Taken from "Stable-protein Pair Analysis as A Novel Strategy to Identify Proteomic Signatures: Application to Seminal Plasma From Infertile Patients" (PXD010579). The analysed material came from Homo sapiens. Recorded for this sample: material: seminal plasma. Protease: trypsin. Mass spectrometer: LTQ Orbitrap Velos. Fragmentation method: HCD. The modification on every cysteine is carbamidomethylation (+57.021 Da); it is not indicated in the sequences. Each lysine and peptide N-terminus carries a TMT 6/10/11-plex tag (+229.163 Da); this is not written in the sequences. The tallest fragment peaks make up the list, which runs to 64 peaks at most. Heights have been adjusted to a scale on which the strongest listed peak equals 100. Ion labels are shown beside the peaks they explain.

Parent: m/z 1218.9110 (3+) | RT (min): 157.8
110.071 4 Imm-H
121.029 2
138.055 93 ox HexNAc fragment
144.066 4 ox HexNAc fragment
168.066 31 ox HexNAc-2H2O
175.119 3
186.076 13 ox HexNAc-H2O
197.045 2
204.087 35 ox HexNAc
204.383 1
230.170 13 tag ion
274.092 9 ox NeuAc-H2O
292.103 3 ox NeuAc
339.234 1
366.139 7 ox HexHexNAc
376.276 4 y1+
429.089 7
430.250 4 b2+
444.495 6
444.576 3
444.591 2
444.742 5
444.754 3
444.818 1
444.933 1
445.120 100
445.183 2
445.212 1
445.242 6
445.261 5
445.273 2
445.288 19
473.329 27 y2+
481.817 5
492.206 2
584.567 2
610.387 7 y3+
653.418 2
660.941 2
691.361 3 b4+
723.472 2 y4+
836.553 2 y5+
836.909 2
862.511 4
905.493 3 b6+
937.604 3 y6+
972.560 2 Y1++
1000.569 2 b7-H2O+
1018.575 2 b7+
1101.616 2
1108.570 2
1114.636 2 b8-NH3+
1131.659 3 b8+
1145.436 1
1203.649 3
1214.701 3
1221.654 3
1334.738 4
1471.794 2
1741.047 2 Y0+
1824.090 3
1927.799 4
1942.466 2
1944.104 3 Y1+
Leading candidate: AEFN(HexNAc4Hex5NeuAc1)ITLIHPK
Certainty: 90%
Mods: an N-glycan of composition HexNAc4Hex5NeuAc1 on N4 | Formula: C149[13C]8H254N22[15N]2O73 | Calculated mass: 3653.7110 Da | Precursor mass error: +0.0 ppm | Intensity explained: 56% | Source protein: Aminopeptidase N (ANPEP, P15144) | Protein positions: 231-241 | Precursor neutral mass: 3653.711 Da